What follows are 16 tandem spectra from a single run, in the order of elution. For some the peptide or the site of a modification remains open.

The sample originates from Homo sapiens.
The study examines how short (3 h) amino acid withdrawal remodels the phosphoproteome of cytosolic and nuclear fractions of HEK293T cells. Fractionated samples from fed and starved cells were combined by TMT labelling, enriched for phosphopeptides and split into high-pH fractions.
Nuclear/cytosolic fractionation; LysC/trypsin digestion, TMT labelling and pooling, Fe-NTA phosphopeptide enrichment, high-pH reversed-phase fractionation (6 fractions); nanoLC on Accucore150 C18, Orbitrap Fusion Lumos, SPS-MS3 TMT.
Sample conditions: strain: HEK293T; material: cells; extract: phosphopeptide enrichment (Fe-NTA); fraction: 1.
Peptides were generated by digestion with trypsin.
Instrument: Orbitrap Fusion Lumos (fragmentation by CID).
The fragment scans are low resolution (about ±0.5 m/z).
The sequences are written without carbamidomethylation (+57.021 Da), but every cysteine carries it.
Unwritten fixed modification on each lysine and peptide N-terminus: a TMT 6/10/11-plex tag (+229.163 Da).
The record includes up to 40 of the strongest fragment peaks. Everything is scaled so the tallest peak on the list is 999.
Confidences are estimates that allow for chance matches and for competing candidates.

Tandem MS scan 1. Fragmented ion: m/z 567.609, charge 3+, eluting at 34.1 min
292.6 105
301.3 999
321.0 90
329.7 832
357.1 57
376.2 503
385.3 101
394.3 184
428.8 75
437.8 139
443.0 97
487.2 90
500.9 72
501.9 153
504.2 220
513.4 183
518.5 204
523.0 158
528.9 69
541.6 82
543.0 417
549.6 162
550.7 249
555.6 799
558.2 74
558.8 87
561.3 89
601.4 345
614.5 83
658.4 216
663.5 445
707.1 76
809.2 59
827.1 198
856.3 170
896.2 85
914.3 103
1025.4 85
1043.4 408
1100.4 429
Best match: VS[Phospho]DSESEGPQK - 0.85; VSDS[Phospho]ESEGPQK - 0.10
The doubt is over which residue is modified.
Bonds covered: 6 of 10 | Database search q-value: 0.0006
Peaks accounted for, taking the likeliest candidate:
292.6 105 ?
301.3 999 a_1 or y_3(2+)
321.0 90 ?
329.7 832 y_4(2+)
357.1 57 ?
376.2 503 y_1
385.3 101 y_5-18(2+)
394.3 184 y_5(2+)
428.8 75 y_6-18(2+)
437.8 139 y_6(2+)
443.0 97 ?
487.2 90 y_2-17
500.9 72 ?
501.9 153 b_8-98(2+)
504.2 220 y_2
513.4 183 b_7-18(2+) or b_3-98
518.5 204 ?
523.0 158 ?
528.9 69 ?
541.6 82 b_8-18(2+)
543.0 417 ?
549.6 162 ?
550.7 249 b_8(2+)
555.6 799 ?
558.2 74 ?
558.8 87 ?
561.3 89 ?
601.4 345 y_3
614.5 83 b_10-98(2+)
658.4 216 y_4
663.5 445 b_10(2+)
707.1 76 ?
809.2 59 b_5-18
827.1 198 ?
856.3 170 ?
896.2 85 ?
914.3 103 b_6
1025.4 85 b_7-18
1043.4 408 b_7
1100.4 429 b_8

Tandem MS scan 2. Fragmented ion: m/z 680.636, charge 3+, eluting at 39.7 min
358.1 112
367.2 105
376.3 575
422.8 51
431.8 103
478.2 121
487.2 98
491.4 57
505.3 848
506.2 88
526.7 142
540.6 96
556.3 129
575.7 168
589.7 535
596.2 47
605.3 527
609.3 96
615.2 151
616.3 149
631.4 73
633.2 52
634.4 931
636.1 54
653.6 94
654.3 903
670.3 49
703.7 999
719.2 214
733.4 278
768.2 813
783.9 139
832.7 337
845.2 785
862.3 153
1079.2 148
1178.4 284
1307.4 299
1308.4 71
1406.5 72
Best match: QS[Phospho]NAS[Phospho]SDVEVEEK - 0.50; QS[Phospho]NASS[Phospho]DVEVEEK - 0.25; QSNAS[Phospho]S[Phospho]DVEVEEK - 0.20
The doubt is over which residue is modified.
Peaks accounted for, taking the likeliest candidate:
358.1 112 b_1
367.2 105 y_4(2+)
376.3 575 y_1
422.8 51 y_5-18(2+)
431.8 103 y_5(2+)
478.2 121 ?
487.2 98 y_2-18
491.4 57 b_7-98(2+)
505.3 848 y_2
506.2 88 y_2 M+1
526.7 142 ?
540.6 96 b_7(2+) or b_8-98(2+)
556.3 129 ?
575.7 168 ?
589.7 535 b_8(2+)
596.2 47 ?
605.3 527 b_9-98(2+)
609.3 96 ?
615.2 151 ?
616.3 149 ?
631.4 73 ?
633.2 52 ?
634.4 931 y_3
636.1 54 ?
653.6 94 ?
654.3 903 b_9(2+)
670.3 49 ?
703.7 999 b_10(2+)
719.2 214 b_11-98(2+)
733.4 278 y_4
768.2 813 b_11(2+)
783.9 139 b_12-98(2+)
832.7 337 b_12(2+)
845.2 785 ?
862.3 153 y_5
1079.2 148 b_7
1178.4 284 b_8
1307.4 299 b_9
1308.4 71 b_9 M+1
1406.5 72 b_10

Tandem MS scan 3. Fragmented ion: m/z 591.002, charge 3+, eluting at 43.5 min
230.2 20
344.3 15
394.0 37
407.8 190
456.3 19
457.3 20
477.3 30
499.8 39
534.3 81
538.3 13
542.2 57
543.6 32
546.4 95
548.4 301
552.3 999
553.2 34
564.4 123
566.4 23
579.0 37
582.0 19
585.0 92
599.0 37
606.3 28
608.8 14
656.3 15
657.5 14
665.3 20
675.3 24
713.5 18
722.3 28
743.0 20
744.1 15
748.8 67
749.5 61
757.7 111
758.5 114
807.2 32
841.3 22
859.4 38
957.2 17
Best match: NLKPSS[Phospho]ETK - 0.90; NLKPS[Phospho]SETK - 0.10
The doubt is over which residue is modified.
Bonds covered: 4 of 8 | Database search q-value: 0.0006
Peaks accounted for, taking the likeliest candidate:
230.2 20 ?
344.3 15 ?
394.0 37 ?
407.8 190 b_3(2+)
456.3 19 ?
457.3 20 ?
477.3 30 y_2
499.8 39 b_5(2+)
534.3 81 b_6-98(2+)
538.3 13 ?
542.2 57 ?
543.6 32 ?
546.4 95 ?
548.4 301 ?
552.3 999 ?
553.2 34 ?
564.4 123 ?
566.4 23 ?
579.0 37 ?
582.0 19 ?
585.0 92 precursor-18(3+)
599.0 37 b_7-98(2+)
606.3 28 y_3
608.8 14 ?
656.3 15 ?
657.5 14 ?
665.3 20 ?
675.3 24 y_4-98
713.5 18 ?
722.3 28 ?
743.0 20 ?
744.1 15 ?
748.8 67 ?
749.5 61 ?
757.7 111 ?
758.5 114 ?
807.2 32 ?
841.3 22 ?
859.4 38 y_6-98
957.2 17 ?

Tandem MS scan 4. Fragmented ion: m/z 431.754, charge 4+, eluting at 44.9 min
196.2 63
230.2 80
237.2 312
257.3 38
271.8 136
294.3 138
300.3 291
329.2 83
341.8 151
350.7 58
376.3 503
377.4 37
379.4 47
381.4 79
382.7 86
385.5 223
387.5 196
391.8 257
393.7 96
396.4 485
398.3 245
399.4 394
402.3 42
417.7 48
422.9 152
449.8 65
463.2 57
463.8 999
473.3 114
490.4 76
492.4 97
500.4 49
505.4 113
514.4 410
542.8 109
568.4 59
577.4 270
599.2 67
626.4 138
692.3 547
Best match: KPIETGS[Phospho]PK - 0.99
Bonds covered: 6 of 8
Peaks accounted for:
196.2 63 ?
230.2 80 ?
237.2 312 y_2(2+)
257.3 38 ?
271.8 136 y_3-98(2+)
294.3 138 b_1(2+)
300.3 291 y_4-98(2+)
329.2 83 ?
341.8 151 ?
350.7 58 y_5-98(2+)
376.3 503 y_1
377.4 37 y_1 M+1
379.4 47 ?
381.4 79 ?
382.7 86 ?
385.5 223 ?
387.5 196 ?
391.8 257 ?
393.7 96 ?
396.4 485 ?
398.3 245 ?
399.4 394 b_3(2+) or y_5(2+)
402.3 42 ?
417.7 48 ?
422.9 152 ?
449.8 65 ?
463.2 57 ?
463.8 999 b_4(2+)
473.3 114 y_2
490.4 76 ?
492.4 97 ?
500.4 49 ?
505.4 113 b_5-18(2+)
514.4 410 b_5(2+)
542.8 109 b_6(2+)
568.4 59 ?
577.4 270 b_7-98(2+)
599.2 67 y_4-98
626.4 138 b_7(2+)
692.3 547 ?

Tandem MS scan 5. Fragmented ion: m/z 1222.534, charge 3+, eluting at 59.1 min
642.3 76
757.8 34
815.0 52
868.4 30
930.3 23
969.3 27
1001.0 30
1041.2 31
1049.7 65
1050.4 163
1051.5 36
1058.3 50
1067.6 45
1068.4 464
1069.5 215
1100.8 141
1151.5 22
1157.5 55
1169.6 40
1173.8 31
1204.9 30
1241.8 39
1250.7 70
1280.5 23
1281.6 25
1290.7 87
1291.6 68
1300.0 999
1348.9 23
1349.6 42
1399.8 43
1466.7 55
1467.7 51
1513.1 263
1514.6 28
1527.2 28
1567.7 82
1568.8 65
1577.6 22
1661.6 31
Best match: DPAEPETVPDGETPEDENPTEEGADNSS[Phospho]AK - 0.55; DPAEPETVPDGETPEDENPTEEGADNS[Phospho]SAK - 0.45
The doubt is over which residue is modified.
Peaks accounted for, taking the likeliest candidate:
642.3 76 b_4
757.8 34 y_12(2+)
815.0 52 ?
868.4 30 b_6
930.3 23 y_6
969.3 27 b_7
1001.0 30 y_17-98(2+)
1041.2 31 ?
1049.7 65 ?
1050.4 163 b_8-18 or y_17(2+)
1051.5 36 ?
1058.3 50 y_8
1067.6 45 b_18-18(2+)
1068.4 464 b_8
1069.5 215 b_8 M+1
1100.8 141 y_18(2+)
1151.5 22 ?
1157.5 55 ?
1169.6 40 y_9-18
1173.8 31 ?
1204.9 30 ?
1241.8 39 ?
1250.7 70 y_22-98(2+)
1280.5 23 b_10
1281.6 25 ?
1290.7 87 y_22-18(2+)
1291.6 68 ?
1300.0 999 y_22(2+) or y_23-98(2+)
1348.9 23 y_23(2+)
1349.6 42 ?
1399.8 43 y_24(2+)
1466.7 55 b_12
1467.7 51 b_12 M+1
1513.1 263 y_26(2+)
1514.6 28 y_12
1527.2 28 ?
1567.7 82 b_13
1568.8 65 b_13 M+1
1577.6 22 ?
1661.6 31 ?

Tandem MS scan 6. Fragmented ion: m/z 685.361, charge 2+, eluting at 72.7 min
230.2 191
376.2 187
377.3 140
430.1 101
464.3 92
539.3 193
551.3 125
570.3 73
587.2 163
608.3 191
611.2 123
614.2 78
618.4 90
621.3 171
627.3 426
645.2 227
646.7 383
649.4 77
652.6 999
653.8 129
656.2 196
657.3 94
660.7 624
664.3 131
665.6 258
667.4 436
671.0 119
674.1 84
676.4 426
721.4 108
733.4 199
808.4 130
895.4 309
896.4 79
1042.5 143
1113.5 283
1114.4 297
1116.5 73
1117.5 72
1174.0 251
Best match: FSSLS[Phospho]YK - 0.99
Bonds covered: 5 of 6 | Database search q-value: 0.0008
Peaks accounted for:
230.2 191 ?
376.2 187 y_1
377.3 140 ?
430.1 101 ?
464.3 92 b_2
539.3 193 y_2
551.3 125 b_3
570.3 73 ?
587.2 163 ?
608.3 191 y_3-98
611.2 123 ?
614.2 78 ?
618.4 90 ?
621.3 171 ?
627.3 426 ?
645.2 227 ?
646.7 383 ?
649.4 77 ?
652.6 999 ?
653.8 129 ?
656.2 196 ?
657.3 94 ?
660.7 624 ?
664.3 131 b_4
665.6 258 ?
667.4 436 ?
671.0 119 ?
674.1 84 ?
676.4 426 precursor-18(2+)
721.4 108 y_4-98
733.4 199 b_5-98
808.4 130 y_5-98
895.4 309 y_6-98
896.4 79 ?
1042.5 143 ?
1113.5 283 ?
1114.4 297 ?
1116.5 73 ?
1117.5 72 ?
1174.0 251 ?

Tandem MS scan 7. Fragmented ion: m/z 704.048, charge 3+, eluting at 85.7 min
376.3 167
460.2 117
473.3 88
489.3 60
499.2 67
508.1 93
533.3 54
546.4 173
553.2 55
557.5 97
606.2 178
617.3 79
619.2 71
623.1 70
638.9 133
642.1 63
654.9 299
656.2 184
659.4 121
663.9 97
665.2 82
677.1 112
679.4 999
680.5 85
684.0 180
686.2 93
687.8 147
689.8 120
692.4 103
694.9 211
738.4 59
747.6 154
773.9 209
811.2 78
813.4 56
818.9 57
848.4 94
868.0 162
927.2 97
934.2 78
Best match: NQSLGQS[Phospho]APSLTAGLK - 0.30; NQSLGQSAPS[Phospho]LTAGLK - 0.20; NQSLGQSAPSLT[Phospho]AGLK - 0.20; NQS[Phospho]LGQSAPSLTAGLK - 0.15
The doubt is over which residue is modified.
Peaks accounted for, taking the likeliest candidate:
376.3 167 y_1
460.2 117 ?
473.3 88 ?
489.3 60 y_2
499.2 67 ?
508.1 93 ?
533.3 54 ?
546.4 173 y_3
553.2 55 ?
557.5 97 ?
606.2 178 ?
617.3 79 y_4
619.2 71 ?
623.1 70 ?
638.9 133 ?
642.1 63 ?
654.9 299 ?
656.2 184 ?
659.4 121 ?
663.9 97 ?
665.2 82 ?
677.1 112 ?
679.4 999 ?
680.5 85 ?
684.0 180 ?
686.2 93 ?
687.8 147 b_11-18(2+)
689.8 120 ?
692.4 103 ?
694.9 211 ?
738.4 59 b_12-18(2+)
747.6 154 b_12(2+)
773.9 209 b_13-18(2+)
811.2 78 ?
813.4 56 y_6-18
818.9 57 b_15-98(2+)
848.4 94 ?
868.0 162 b_15(2+)
927.2 97 ?
934.2 78 ?

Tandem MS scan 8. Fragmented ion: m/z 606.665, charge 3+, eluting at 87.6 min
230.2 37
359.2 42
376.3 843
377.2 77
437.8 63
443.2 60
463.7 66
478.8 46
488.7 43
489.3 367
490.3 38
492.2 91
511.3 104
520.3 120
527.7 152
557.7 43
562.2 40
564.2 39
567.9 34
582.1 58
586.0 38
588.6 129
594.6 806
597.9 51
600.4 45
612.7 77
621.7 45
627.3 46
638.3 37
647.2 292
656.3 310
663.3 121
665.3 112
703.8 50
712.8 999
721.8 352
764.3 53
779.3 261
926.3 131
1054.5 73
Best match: VSS[Phospho]PVFGATSSIK - 0.75; VS[Phospho]SPVFGATSSIK - 0.20
The doubt is over which residue is modified.
Peaks accounted for, taking the likeliest candidate:
230.2 37 ?
359.2 42 y_1-17
376.3 843 y_1
377.2 77 y_1 M+1
437.8 63 y_7-18(2+)
443.2 60 b_7-98(2+)
463.7 66 b_6(2+)
478.8 46 b_8-98(2+)
488.7 43 ?
489.3 367 y_2
490.3 38 y_2 M+1
492.2 91 b_7(2+)
511.3 104 y_8-18(2+)
520.3 120 y_8(2+)
527.7 152 b_8(2+)
557.7 43 ?
562.2 40 ?
564.2 39 ?
567.9 34 ?
582.1 58 ?
586.0 38 ?
588.6 129 ?
594.6 806 ?
597.9 51 ?
600.4 45 ?
612.7 77 b_10-18(2+)
621.7 45 b_10(2+)
627.3 46 ?
638.3 37 ?
647.2 292 ?
656.3 310 b_11-18(2+)
663.3 121 y_4
665.3 112 b_11(2+)
703.8 50 ?
712.8 999 b_12-18(2+)
721.8 352 b_12(2+)
764.3 53 y_5
779.3 261 b_5
926.3 131 b_6
1054.5 73 b_8

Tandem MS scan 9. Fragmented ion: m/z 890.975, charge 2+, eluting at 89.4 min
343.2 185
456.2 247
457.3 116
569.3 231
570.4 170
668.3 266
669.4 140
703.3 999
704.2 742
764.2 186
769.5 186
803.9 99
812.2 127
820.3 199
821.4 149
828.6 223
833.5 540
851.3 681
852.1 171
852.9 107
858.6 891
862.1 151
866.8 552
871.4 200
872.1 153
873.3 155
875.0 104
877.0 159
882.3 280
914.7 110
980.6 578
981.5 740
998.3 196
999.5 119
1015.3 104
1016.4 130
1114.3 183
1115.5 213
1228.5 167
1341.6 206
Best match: ILIVTQT[Phospho]PHYMR - 0.98
Bonds covered: 7 of 11 | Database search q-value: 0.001
Peaks accounted for:
343.2 185 b_1
456.2 247 b_2
457.3 116 ?
569.3 231 b_3
570.4 170 ?
668.3 266 b_4
669.4 140 b_4 M+1
703.3 999 y_5
704.2 742 ?
764.2 186 ?
769.5 186 b_5
803.9 99 b_11(2+)
812.2 127 ?
820.3 199 ?
821.4 149 ?
828.6 223 ?
833.5 540 ?
851.3 681 ?
852.1 171 ?
852.9 107 ?
858.6 891 ?
862.1 151 ?
866.8 552 ?
871.4 200 ?
872.1 153 ?
873.3 155 ?
875.0 104 ?
877.0 159 ?
882.3 280 ?
914.7 110 ?
980.6 578 b_7-98
981.5 740 ?
998.3 196 ?
999.5 119 ?
1015.3 104 y_8-98
1016.4 130 ?
1114.3 183 y_9-98
1115.5 213 ?
1228.5 167 ?
1341.6 206 ?

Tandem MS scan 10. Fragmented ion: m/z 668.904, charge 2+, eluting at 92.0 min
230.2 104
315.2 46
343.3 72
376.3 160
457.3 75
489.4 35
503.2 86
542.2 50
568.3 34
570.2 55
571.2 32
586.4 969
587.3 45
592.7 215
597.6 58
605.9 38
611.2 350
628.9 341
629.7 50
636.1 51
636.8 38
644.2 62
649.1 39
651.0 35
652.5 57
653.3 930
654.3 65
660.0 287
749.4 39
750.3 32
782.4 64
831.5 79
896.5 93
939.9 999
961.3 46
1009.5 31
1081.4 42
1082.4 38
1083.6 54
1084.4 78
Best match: INLT[Phospho]PLK - 0.99
Bonds covered: 6 of 6 | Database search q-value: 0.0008
Peaks accounted for:
230.2 104 ?
315.2 46 a_1
343.3 72 b_1
376.3 160 y_1
457.3 75 b_2
489.4 35 y_2
503.2 86 ?
542.2 50 ?
568.3 34 y_3-18
570.2 55 b_3
571.2 32 ?
586.4 969 y_3
587.3 45 y_3 M+1
592.7 215 ?
597.6 58 ?
605.9 38 ?
611.2 350 ?
628.9 341 ?
629.7 50 ?
636.1 51 ?
636.8 38 ?
644.2 62 ?
649.1 39 ?
651.0 35 ?
652.5 57 ?
653.3 930 b_4-98
654.3 65 b_4-98 M+1
660.0 287 precursor-18(2+)
749.4 39 y_4-18
750.3 32 ?
782.4 64 y_5-98
831.5 79 b_5-17
896.5 93 y_6-98
939.9 999 ?
961.3 46 ?
1009.5 31 ?
1081.4 42 ?
1082.4 38 ?
1083.6 54 ?
1084.4 78 ?

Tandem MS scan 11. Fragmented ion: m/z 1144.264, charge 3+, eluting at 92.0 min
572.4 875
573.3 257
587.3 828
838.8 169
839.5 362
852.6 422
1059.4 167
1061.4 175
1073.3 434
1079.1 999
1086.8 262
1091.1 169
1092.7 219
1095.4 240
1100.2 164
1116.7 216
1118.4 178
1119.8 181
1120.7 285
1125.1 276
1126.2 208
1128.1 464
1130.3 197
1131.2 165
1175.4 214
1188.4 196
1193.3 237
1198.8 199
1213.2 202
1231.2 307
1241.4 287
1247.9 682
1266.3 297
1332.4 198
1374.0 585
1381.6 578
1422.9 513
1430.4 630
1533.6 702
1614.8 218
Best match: KPPAPPSPVQSQS[Phospho]PSTNWS[Phospho]PAVPVK - 0.60; KPPAPPSPVQSQSPS[Phospho]TNWS[Phospho]PAVPVK - 0.10; KPPAPPSPVQS[Phospho]QSPSTNWS[Phospho]PAVPVK - 0.10; KPPAPPS[Phospho]PVQSQSPSTNWS[Phospho]PAVPVK - 0.05; anything else - 0.15
The doubt is over which residue is modified.
Peaks accounted for, taking the likeliest candidate:
572.4 875 y_3
573.3 257 y_3 M+1
587.3 828 b_1
838.8 169 ?
839.5 362 y_6
852.6 422 b_4
1059.4 167 ?
1061.4 175 ?
1073.3 434 ?
1079.1 999 ?
1086.8 262 ?
1091.1 169 ?
1092.7 219 ?
1095.4 240 ?
1100.2 164 ?
1116.7 216 b_7-17
1118.4 178 ?
1119.8 181 b_17(2+)
1120.7 285 ?
1125.1 276 ?
1126.2 208 ?
1128.1 464 ?
1130.3 197 ?
1131.2 165 ?
1175.4 214 ?
1188.4 196 ?
1193.3 237 y_19(2+)
1198.8 199 ?
1213.2 202 b_18(2+)
1231.2 307 ?
1241.4 287 y_20(2+) or y_21-98(2+)
1247.9 682 b_19-98(2+)
1266.3 297 ?
1332.4 198 ?
1374.0 585 y_23(2+) or y_24-98(2+)
1381.6 578 b_22-98(2+)
1422.9 513 y_24(2+)
1430.4 630 b_22(2+)
1533.6 702 ?
1614.8 218 ?

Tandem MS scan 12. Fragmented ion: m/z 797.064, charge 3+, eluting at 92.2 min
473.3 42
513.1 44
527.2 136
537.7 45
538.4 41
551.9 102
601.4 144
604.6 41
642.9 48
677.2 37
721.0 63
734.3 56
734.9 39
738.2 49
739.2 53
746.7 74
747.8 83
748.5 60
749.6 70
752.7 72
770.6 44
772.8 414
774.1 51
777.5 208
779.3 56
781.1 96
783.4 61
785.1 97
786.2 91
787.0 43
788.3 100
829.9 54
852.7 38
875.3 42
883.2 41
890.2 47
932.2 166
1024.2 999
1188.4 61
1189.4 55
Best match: VDS[Phospho]PSHGLVTSSLCIPSPAR - 0.85; anything else - 0.15
Bonds covered: 6 of 19 | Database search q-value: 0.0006
Peaks accounted for:
473.3 42 ?
513.1 44 b_3-98
527.2 136 y_5
537.7 45 ?
538.4 41 ?
551.9 102 b_8(2+)
601.4 144 b_9(2+)
604.6 41 ?
642.9 48 ?
677.2 37 ?
721.0 63 ?
734.3 56 ?
734.9 39 ?
738.2 49 ?
739.2 53 ?
746.7 74 ?
747.8 83 ?
748.5 60 ?
749.6 70 ?
752.7 72 ?
770.6 44 ?
772.8 414 ?
774.1 51 ?
777.5 208 ?
779.3 56 ?
781.1 96 ?
783.4 61 ?
785.1 97 ?
786.2 91 ?
787.0 43 ?
788.3 100 ?
829.9 54 ?
852.7 38 ?
875.3 42 b_14(2+)
883.2 41 b_15-98(2+)
890.2 47 ?
932.2 166 b_6
1024.2 999 b_17(2+)
1188.4 61 y_11
1189.4 55 y_11 M+1

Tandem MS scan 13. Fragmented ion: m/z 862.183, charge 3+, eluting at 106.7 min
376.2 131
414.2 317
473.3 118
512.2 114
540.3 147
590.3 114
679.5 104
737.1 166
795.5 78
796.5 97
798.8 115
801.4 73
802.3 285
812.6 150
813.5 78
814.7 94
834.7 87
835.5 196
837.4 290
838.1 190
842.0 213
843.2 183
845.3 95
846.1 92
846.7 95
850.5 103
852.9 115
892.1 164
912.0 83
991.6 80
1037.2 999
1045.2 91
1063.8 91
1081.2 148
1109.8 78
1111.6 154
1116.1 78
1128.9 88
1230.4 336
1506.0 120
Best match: TT[Phospho]PLKPSPLPVIPDTIK - 0.80; T[Phospho]TPLKPSPLPVIPDTIK - 0.10
The doubt is over which residue is modified.
Peaks accounted for, taking the likeliest candidate:
376.2 131 y_1
414.2 317 b_2-98
473.3 118 ?
512.2 114 b_2
540.3 147 b_5(2+) or b_6-98(2+)
590.3 114 y_3
679.5 104 ?
737.1 166 b_10-98(2+)
795.5 78 ?
796.5 97 ?
798.8 115 ?
801.4 73 ?
802.3 285 y_5
812.6 150 ?
813.5 78 ?
814.7 94 ?
834.7 87 ?
835.5 196 b_11(2+)
837.4 290 ?
838.1 190 ?
842.0 213 ?
843.2 183 ?
845.3 95 ?
846.1 92 ?
846.7 95 ?
850.5 103 ?
852.9 115 ?
892.1 164 b_12(2+)
912.0 83 ?
991.6 80 ?
1037.2 999 y_15(2+)
1045.2 91 ?
1063.8 91 ?
1081.2 148 ?
1109.8 78 ?
1111.6 154 y_8
1116.1 78 ?
1128.9 88 ?
1230.4 336 ?
1506.0 120 y_12

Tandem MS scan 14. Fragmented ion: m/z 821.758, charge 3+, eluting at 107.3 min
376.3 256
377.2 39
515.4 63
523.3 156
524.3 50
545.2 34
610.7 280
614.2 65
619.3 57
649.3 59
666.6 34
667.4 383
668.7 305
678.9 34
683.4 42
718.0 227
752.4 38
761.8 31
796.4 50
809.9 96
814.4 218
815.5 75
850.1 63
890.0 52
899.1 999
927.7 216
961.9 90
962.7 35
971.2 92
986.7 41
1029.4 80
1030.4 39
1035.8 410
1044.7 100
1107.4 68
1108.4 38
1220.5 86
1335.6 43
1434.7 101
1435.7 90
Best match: LGDVS[Phospho]PTQIDVSQFGSFK - 0.95
Bonds covered: 9 of 17 | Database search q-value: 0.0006
Peaks accounted for:
376.3 256 y_1
377.2 39 y_1 M+1
515.4 63 ?
523.3 156 y_2
524.3 50 y_2 M+1
545.2 34 ?
610.7 280 b_9(2+)
614.2 65 ?
619.3 57 b_10-98(2+)
649.3 59 y_4-18
666.6 34 ?
667.4 383 y_4
668.7 305 b_10(2+)
678.9 34 y_10(2+)
683.4 42 b_5-98
718.0 227 b_11(2+)
752.4 38 b_12-18(2+)
761.8 31 ?
796.4 50 y_5-18
809.9 96 ?
814.4 218 y_5
815.5 75 y_5 M+1
850.1 63 b_14-98(2+)
890.0 52 b_14-18(2+)
899.1 999 b_14(2+)
927.7 216 b_15(2+)
961.9 90 b_16-18(2+)
962.7 35 ?
971.2 92 b_16(2+)
986.7 41 ?
1029.4 80 y_7
1030.4 39 y_7 M+1
1035.8 410 b_17-18(2+)
1044.7 100 b_17(2+)
1107.4 68 b_8
1108.4 38 b_8 M+1
1220.5 86 b_9
1335.6 43 b_10
1434.7 101 b_11
1435.7 90 b_11 M+1

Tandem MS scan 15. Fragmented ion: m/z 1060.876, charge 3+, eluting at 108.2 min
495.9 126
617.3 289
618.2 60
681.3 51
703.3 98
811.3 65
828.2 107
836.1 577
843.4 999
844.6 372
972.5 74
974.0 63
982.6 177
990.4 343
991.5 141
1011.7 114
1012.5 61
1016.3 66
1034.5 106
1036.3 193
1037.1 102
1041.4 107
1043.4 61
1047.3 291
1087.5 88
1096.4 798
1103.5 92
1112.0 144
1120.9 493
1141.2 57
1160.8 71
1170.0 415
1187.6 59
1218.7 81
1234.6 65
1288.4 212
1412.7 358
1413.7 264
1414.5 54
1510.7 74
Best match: VVGSMPTAGSAGS[Phospho]VPENLNLFPEPGSK - 0.30; VVGSMPTAGS[Phospho]AGSVPENLNLFPEPGSK - 0.25; VVGSMPT[Phospho]AGSAGSVPENLNLFPEPGSK - 0.20; VVGS[Phospho]MPTAGSAGSVPENLNLFPEPGSK - 0.15
The doubt is over which residue is modified.
Peaks accounted for, taking the likeliest candidate:
495.9 126 y_7(2+)
617.3 289 y_4
618.2 60 y_4 M+1
681.3 51 ?
703.3 98 b_5
811.3 65 ?
828.2 107 ?
836.1 577 y_13(2+)
843.4 999 y_6
844.6 372 ?
972.5 74 b_8
974.0 63 ?
982.6 177 b_18(2+)
990.4 343 y_7
991.5 141 y_7 M+1
1011.7 114 ?
1012.5 61 b_9-17
1016.3 66 ?
1034.5 106 ?
1036.3 193 ?
1037.1 102 ?
1041.4 107 ?
1043.4 61 ?
1047.3 291 b_20-98(2+)
1087.5 88 b_20-18(2+) or b_20-17(2+)
1096.4 798 b_20(2+)
1103.5 92 y_8
1112.0 144 ?
1120.9 493 b_21-98(2+)
1141.2 57 ?
1160.8 71 ?
1170.0 415 b_21(2+)
1187.6 59 b_11
1218.7 81 ?
1234.6 65 ?
1288.4 212 ?
1412.7 358 b_14-98
1413.7 264 b_14-98 M+1
1414.5 54 ?
1510.7 74 b_14

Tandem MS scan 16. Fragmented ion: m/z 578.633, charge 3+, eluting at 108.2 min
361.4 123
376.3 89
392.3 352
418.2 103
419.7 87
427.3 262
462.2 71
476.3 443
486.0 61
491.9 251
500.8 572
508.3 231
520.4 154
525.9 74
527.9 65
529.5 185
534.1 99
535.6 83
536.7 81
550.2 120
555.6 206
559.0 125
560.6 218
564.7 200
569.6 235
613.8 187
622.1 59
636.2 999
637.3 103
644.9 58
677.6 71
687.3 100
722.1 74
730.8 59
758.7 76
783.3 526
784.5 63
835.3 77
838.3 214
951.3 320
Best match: LSSS[Phospho]PGLFGAFSVR - 0.70; LSS[Phospho]SPGLFGAFSVR - 0.15; LS[Phospho]SSPGLFGAFSVR - 0.15
The doubt is over which residue is modified.
Peaks accounted for, taking the likeliest candidate:
361.4 123 ?
376.3 89 ?
392.3 352 y_7(2+)
418.2 103 ?
419.7 87 ?
427.3 262 b_7-98(2+)
462.2 71 ?
476.3 443 b_7(2+)
486.0 61 ?
491.9 251 ?
500.8 572 b_8-98(2+)
508.3 231 y_4
520.4 154 ?
525.9 74 y_10(2+)
527.9 65 ?
529.5 185 b_9-98(2+)
534.1 99 ?
535.6 83 ?
536.7 81 ?
550.2 120 b_8(2+)
555.6 206 ?
559.0 125 ?
560.6 218 ?
564.7 200 b_10-98(2+)
569.6 235 ?
613.8 187 b_10(2+)
622.1 59 ?
636.2 999 y_6
637.3 103 y_6 M+1
644.9 58 ?
677.6 71 ?
687.3 100 b_11(2+) or y_13-18(2+)
722.1 74 ?
730.8 59 b_12(2+)
758.7 76 ?
783.3 526 y_7
784.5 63 ?
835.3 77 ?
838.3 214 b_6
951.3 320 b_7